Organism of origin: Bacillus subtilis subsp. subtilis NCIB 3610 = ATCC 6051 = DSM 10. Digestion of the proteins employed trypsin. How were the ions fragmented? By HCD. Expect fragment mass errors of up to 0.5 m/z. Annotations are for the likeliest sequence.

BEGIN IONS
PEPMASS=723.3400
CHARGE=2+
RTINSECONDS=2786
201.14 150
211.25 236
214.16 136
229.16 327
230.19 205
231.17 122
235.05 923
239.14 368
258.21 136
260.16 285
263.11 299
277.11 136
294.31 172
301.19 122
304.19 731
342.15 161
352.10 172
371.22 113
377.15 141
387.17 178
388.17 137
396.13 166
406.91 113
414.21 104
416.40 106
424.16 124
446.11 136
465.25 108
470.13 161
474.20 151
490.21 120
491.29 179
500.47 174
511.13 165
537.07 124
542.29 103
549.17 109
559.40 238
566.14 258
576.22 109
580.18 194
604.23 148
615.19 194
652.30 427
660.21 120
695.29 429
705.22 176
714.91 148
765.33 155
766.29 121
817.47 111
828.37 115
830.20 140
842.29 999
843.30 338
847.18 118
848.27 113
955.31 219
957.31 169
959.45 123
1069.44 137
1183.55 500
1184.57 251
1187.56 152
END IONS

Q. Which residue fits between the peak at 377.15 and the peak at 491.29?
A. Gap of 114.14 observed, consistent with residue mass 114.04 for asparagine (N).

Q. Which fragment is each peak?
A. 842.29 y6, 235.05 a2, 304.19 y2, 1183.55 y9, 695.29 y5, 843.30 y6 iso1, 263.11 b2, 566.14 y4, 1184.57 y9 iso1, 955.31 y7, 491.29 b4, 474.20 b4-NH3, 604.23 b5, 377.15 b3, 1069.44 y8, 549.17 y4-NH3

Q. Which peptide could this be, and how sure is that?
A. YVNNIFEFDER (confidence 0.99)